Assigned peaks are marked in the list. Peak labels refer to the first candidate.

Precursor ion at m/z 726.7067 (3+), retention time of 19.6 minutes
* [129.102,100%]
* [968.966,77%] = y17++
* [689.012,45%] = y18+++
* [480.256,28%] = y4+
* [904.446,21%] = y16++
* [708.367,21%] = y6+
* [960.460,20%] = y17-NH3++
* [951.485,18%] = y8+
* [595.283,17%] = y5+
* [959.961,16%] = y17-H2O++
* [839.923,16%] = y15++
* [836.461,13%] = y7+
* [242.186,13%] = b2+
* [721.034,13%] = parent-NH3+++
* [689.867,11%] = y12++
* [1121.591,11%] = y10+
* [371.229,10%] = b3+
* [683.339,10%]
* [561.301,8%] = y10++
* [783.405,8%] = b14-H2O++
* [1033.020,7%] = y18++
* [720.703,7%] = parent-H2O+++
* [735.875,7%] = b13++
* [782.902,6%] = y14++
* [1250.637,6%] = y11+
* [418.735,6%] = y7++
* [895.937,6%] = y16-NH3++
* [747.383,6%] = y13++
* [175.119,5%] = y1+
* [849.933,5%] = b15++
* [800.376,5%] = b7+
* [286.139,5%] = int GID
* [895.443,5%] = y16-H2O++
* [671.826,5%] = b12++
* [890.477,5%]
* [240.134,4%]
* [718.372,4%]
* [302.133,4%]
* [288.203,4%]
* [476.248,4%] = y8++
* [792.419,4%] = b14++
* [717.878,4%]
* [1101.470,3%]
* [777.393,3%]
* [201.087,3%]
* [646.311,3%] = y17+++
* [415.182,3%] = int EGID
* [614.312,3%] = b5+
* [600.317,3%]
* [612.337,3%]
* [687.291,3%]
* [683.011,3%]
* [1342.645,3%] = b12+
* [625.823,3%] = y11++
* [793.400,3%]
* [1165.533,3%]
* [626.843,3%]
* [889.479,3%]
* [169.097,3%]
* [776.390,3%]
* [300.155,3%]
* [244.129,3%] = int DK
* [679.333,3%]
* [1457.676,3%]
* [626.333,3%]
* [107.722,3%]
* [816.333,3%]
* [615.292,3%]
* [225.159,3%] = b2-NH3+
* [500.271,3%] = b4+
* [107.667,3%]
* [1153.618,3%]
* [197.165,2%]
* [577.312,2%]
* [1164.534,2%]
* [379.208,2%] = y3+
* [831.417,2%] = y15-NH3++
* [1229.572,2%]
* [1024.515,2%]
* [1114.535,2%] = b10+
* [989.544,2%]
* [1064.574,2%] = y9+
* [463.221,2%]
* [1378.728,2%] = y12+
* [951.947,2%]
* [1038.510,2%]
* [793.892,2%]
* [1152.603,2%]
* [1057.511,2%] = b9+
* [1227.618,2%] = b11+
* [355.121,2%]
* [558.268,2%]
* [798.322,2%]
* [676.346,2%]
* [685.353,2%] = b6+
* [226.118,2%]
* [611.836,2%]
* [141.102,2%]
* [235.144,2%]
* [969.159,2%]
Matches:
- IKEENADKEGIDKLDTGFR (confidence 99%)
PTMs: none
Calculated mass: 2177.0964 Da
Intensity explained: 67%
Cleavages seen: 17 of 18
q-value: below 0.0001
Species: Akkermansia muciniphila
Order not shown by the fragments: G17-F18
Further peaks fit a co-eluting peptide: AEVYVLTKEEGGR, charge 2, m/z 725.88; its peaks: 201.087: b2+ | 300.155: b3+ | 463.221: b4+ | 776.390: y7+ | 889.479: y8+

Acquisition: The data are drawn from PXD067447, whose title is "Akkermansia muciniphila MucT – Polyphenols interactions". The origin of the sample is Akkermansia muciniphila ATCC BAA-835. The sample: strain: MucT (ATCC BAA-835); material: cells; medium: basal medium; treatment: vehicle control; time: 12 h. Digestion protease: trypsin. The instrument in this experiment was Orbitrap Exploris 480; ions were fragmented by HCD.